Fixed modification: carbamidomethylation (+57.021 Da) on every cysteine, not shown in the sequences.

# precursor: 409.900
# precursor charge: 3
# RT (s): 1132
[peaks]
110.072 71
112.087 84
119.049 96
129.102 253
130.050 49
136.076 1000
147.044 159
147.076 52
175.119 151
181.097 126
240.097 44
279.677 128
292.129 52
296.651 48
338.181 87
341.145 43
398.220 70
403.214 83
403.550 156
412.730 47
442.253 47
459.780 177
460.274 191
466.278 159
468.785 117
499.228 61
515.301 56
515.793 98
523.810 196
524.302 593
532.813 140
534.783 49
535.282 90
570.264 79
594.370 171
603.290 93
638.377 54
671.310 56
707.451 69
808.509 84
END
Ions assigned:
112.087  imm(R-17)
136.076  imm(Y)
175.119  y1
292.129  b2
338.181  y2
459.780  y7-18(2+)
460.274  y7-17(2+)
466.278  y3
468.785  y7(2+)
523.810  y8-18(2+)
524.302  y8-17(2+)
532.813  y8(2+)
594.370  y4
707.451  y5
808.509  y6
Top hit: YQQTIKKYR
Chance of being right: 99%
Molecular formula: C56H90N16O15
Explained intensity: 61%
Backbone bonds with an ion: 8 of 8
From protein: Dynactin subunit 1 (DCTN1, Q14203)
Protein positions: 513-521
Taxon: Homo sapiens
Stretches of unproven order: none

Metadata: The biological source of the sample is Homo sapiens. Sample details: strain: HCC1143; material: cells; extract: HLA class I bound peptides (immunoprecipitation); method: Q Exactive. Precursors were fragmented using HCD.